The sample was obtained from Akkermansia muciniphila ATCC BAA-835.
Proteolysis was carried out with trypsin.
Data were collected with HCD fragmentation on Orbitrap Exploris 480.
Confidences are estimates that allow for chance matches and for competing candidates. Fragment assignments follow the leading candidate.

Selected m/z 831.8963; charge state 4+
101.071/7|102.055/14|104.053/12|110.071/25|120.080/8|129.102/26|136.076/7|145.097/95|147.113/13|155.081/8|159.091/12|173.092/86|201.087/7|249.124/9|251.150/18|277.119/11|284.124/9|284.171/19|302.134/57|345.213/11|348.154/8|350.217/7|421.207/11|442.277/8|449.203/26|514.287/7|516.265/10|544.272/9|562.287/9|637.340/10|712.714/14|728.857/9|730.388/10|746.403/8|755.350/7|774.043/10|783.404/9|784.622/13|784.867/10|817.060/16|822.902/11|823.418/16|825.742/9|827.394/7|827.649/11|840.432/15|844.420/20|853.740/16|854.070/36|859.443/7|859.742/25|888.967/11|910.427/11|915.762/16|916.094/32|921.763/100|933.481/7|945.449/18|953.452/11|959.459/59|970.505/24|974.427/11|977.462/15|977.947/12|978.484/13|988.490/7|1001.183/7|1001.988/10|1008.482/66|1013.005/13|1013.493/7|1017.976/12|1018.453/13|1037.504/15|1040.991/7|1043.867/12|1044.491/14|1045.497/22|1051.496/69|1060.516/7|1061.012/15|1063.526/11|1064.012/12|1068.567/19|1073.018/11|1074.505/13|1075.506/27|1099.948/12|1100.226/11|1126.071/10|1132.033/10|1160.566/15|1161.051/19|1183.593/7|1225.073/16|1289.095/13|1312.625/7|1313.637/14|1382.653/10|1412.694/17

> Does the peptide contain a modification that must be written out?
Modifications to report: none.

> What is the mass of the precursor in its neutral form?
3323.556 Da, from (m/z − 1.00728) × 4.

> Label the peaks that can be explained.
ion	m/z
y_23+++	921.763
a_2+	145.097
b_2+	173.092
y_26+++	1051.496
y_25+++	1008.482
y_24+++	959.459
b_3+	302.134
y_1-H2O+	129.102
b_4+	449.203
imm H	110.071
y_22+++	859.742
y_14++	844.420
y_2+	284.171
y_12-H2O+	1412.694
y_21++	1225.073
y_21+++	817.060
y_16++	977.462
y_20++	1160.566
imm E	102.055
b_9-H2O+	1044.491
y_22++	1289.095
y_1+	147.113
y_17++	1013.005
imm M	104.053
imm W	159.091
y_7-H2O++	421.207
y_18++	1063.526
internal EF	277.119
parent-NH3++++	827.649
y_20+++	774.043
y_6+	730.388
y_4+	516.265
y_19++	1132.033
b_3-H2O+	284.124
b_5-H2O+	544.272
internal EF-CO	249.124
b_5+	562.287
internal AEF	348.154
imm F	120.080
b_2-H2O+	155.081
y_8+	988.490
y_7+	859.443
imm Q	101.071
parent-H2O++++	827.394
internal AE	201.087

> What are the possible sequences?
TAEFLWQEGHTAHETREEAIEETLTMHK (confident)